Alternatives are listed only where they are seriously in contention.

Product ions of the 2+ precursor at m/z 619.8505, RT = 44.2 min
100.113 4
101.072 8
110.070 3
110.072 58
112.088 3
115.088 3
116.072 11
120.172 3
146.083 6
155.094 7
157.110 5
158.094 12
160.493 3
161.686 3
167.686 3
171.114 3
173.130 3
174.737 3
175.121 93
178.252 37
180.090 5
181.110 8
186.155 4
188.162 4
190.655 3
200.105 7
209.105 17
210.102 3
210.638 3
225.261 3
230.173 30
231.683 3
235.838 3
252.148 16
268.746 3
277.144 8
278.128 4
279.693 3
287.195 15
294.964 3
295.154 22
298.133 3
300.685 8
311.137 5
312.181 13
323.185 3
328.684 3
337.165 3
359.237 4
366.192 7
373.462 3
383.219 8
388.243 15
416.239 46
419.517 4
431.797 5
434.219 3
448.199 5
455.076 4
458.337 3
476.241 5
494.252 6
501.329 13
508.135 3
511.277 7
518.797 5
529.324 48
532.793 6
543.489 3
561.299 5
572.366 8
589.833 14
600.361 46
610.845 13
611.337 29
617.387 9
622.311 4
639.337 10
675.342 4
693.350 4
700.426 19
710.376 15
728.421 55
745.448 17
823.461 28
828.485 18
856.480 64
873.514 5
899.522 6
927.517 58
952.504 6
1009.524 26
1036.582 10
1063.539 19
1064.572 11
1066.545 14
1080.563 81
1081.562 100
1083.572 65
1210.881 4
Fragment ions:
- 175.12: y1 +R
- 312.18: y2 +H
- 383.22: y3 +A
- 511.28: y4 +Q
- 639.34: y5 +Q
- 710.38: y6 +A
- 823.46: y7 +L
- 952.50: y8 +E
- 287.20: b1 +[TMT6plex]-G
- 416.24: b2 +E
- 529.32: b3 +L
- 600.36: b4 +A
- 728.42: b5 +Q
- 856.48: b6 +Q
- 927.52: b7 +A
- 1064.57: b8 +H
- 532.79: b8²⁺
- 157.11: y1-H2O
- 158.09: y1-NH3
- 295.15: y2-NH3
- 366.19: y3-NH3
- 494.25: y4-NH3
- 622.31: y5-NH3
- 693.35: y6-NH3
- 388.24: a2
- 501.33: a3
- 572.37: a4
- 700.43: a5
- 828.49: a6
- 899.52: a7
- 1036.58: a8
- 610.85: precursor-H2O²⁺
- 611.34: precursor-NH3²⁺
- 181.11: int. AH-CO
- 200.11: int. AQ
- 209.11: int. AH
- 337.17: int. QAH
- 101.07: imm(Q)
- 110.07: imm(H)
- 112.09: imm(R-NH3)
- 230.17: tag ion
Peptide matches: {"[TMT6plex]-GELAQQAHR": "99%"}
Formula: C49[13C]4H88N17[15N]O16; Monoisotopic mass: 1237.6730 Da; Precursor mass error: +10.8 ppm; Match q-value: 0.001; Precursor neutral mass: 1237.686 Da; Order taken from the database: none

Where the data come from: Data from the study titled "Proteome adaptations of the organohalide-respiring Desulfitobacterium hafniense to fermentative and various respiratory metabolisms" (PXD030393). Sample organism: Desulfitobacterium hafniense DCB-2. The sample: strain: DCB-2; material: cells; extract: OFF-Gel peptide fraction; fraction: 10. The digesting enzyme was trypsin. The measurements used Orbitrap Fusion Lumos as the mass spectrometer and HCD for fragmentation.